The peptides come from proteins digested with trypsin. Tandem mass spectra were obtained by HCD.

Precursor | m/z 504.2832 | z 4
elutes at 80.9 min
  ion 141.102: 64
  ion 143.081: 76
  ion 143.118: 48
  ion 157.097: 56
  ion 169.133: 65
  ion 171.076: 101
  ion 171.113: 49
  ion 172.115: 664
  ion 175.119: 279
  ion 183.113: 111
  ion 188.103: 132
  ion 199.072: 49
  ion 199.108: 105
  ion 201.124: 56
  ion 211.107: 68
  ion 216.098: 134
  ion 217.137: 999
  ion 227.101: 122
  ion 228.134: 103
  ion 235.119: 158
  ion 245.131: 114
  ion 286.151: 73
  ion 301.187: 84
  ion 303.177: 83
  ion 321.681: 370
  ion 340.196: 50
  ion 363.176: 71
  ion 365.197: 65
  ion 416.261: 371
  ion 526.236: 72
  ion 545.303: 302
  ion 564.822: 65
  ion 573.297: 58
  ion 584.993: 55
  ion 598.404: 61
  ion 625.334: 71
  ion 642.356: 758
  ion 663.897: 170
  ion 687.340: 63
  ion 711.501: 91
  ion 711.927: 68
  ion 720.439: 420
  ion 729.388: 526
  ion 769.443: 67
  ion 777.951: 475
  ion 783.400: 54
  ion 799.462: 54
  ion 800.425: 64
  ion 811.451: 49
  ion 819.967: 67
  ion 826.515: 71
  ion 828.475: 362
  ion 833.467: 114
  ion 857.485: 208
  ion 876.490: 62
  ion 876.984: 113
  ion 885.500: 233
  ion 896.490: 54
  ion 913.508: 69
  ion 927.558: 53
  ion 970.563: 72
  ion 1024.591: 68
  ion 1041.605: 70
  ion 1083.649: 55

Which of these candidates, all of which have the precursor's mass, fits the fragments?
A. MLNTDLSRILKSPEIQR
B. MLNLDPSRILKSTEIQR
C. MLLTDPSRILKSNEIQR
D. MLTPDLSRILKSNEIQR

Chosen: A (MLNTDLSRILKSPEIQR). b and y ions matched in the spectrum: 17 for A, 7 for B, 6 for C and 6 for D.

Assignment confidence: firm, 99%
Fragment ions:
ion	m/z
y1	175.119
LS-H2O internal	183.113
NT-CO internal	188.103
PE-CO internal	199.108
LS internal	201.124
NT internal	216.098
a2	217.137
PE internal	227.101
LN internal	228.134
b2	245.131
y2-NH3	286.151
y2	303.177
y5^2+	321.681
y6^2+	365.197
y3	416.261
y4	545.303
y5-NH3	625.334
y5	642.356
y11^2+	663.897
y12-NH3^2+	711.927
y12^2+	720.439
y6	729.388
y13-NH3^2+	769.443
y13^2+	777.951
y14-NH3^2+	819.967
y14^2+	828.475
y7	857.485
y15-H2O^2+	876.490
y15-NH3^2+	876.984
y15^2+	885.500
y8	970.563
y9	1083.649